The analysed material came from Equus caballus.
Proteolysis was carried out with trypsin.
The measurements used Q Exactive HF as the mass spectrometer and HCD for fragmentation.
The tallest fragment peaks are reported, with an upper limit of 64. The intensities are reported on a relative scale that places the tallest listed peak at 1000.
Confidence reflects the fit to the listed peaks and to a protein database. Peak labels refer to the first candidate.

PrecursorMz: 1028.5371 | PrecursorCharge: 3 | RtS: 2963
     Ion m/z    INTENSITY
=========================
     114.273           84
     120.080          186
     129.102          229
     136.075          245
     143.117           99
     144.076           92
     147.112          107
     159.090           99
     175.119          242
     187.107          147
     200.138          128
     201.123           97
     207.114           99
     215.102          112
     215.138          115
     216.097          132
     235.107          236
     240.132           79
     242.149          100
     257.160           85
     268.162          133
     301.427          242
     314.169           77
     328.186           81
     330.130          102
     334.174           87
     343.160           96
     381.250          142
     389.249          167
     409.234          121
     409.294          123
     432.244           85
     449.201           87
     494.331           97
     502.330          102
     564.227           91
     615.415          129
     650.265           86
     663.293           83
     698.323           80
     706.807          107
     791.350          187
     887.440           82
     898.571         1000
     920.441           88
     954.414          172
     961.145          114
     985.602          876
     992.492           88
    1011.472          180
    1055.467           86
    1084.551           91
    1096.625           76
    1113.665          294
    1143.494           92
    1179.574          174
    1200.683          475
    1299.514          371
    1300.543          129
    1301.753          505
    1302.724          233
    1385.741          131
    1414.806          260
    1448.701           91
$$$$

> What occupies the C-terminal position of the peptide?
That is arginine (R).

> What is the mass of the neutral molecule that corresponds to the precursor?
Neutral mass: 3082.589 Da; formula: (m/z − 1.00728) × 3.

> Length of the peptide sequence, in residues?
A total of 28 residues.

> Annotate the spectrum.
y1 at 175.119 | y3 at 389.249 | y4 at 502.330 | y5 at 615.415 | y8 at 898.571 | y9 at 985.602 | y10 at 1113.665 | y11 at 1200.683 | y12 at 1301.753 | y13 at 1414.806 | b2 at 235.107 | b3 at 334.174 | b4 at 449.201 | b5 at 564.227 | b6 at 663.293 | b7 at 791.350 | b8 at 954.414 | b9 at 1055.467 | b11 at 1299.514 | y10-NH3 at 1096.625 | a2 at 207.114 | internal SV at 187.107 | internal VD at 215.102 | internal LT at 215.138 | internal SQ at 216.097 | internal EIA at 314.169 | internal VDD at 330.130 | internal DVQ at 343.160 | Y immonium at 136.075

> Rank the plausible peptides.
YAVDDVQYTDEIASVLTSQSPSVLLTLR, very likely